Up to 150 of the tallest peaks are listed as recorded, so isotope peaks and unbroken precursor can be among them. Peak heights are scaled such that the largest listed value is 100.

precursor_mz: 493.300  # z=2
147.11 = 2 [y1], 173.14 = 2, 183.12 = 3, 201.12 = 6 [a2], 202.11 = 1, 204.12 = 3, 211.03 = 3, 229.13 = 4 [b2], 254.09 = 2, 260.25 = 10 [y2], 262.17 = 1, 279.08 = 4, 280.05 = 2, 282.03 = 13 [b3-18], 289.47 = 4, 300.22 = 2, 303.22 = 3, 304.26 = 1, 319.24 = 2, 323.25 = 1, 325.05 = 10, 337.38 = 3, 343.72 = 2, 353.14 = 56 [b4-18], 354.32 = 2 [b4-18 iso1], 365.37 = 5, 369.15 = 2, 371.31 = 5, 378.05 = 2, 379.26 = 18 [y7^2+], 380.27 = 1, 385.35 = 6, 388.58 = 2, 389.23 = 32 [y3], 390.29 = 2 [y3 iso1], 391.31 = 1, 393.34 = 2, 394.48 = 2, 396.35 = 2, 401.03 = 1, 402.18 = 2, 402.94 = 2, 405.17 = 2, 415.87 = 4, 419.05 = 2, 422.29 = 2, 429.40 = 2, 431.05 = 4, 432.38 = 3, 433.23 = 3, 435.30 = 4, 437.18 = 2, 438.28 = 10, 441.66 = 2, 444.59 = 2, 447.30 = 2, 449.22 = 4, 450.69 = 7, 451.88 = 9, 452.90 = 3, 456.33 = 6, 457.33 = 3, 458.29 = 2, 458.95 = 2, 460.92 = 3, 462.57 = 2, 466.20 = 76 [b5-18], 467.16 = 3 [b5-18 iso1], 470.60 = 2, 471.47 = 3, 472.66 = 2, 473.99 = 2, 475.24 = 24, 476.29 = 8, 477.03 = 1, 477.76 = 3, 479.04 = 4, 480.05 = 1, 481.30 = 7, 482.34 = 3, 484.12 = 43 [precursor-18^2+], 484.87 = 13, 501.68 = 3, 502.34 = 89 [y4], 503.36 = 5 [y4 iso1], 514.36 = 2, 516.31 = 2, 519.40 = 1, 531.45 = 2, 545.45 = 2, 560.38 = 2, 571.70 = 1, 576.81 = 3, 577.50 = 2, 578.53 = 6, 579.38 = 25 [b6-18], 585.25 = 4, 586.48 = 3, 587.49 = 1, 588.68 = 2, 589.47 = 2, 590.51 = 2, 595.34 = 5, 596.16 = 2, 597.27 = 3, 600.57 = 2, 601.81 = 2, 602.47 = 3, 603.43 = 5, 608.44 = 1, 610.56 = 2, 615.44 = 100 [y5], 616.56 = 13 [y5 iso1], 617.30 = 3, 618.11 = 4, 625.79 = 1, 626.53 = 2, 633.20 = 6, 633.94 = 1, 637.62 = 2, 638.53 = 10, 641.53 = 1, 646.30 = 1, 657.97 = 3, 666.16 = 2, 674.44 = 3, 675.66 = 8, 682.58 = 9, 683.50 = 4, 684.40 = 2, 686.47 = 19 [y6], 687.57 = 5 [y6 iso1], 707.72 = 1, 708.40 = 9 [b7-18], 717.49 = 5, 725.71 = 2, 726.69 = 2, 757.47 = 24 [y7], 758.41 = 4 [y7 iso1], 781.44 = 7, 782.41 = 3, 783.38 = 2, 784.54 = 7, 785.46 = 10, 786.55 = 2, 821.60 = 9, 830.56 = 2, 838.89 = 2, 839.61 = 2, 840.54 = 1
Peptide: EVAALLEIK (high)
Elemental formula: C45H80N10O14 | Bonds covered: 7 of 8 | Residues whose order the peaks leave open: E1-V2

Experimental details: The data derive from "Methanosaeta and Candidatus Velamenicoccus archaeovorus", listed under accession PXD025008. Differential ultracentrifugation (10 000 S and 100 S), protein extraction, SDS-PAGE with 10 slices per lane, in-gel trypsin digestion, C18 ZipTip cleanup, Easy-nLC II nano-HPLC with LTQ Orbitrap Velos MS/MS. Sample details: run type: fraction series; organism: Methanosaeta and Candidatus Velamenicoccus archaeovorus (enrichment culture); material: cells; medium: methanogenic medium with limonene as carbon source; extract: 10 000 S pellet (10kS cells); fraction: gel slice 02. The peptides result from digestion with trypsin. Which instrument and fragmentation? LTQ Orbitrap Velos and CID. Expect fragment mass errors of up to 0.5 m/z.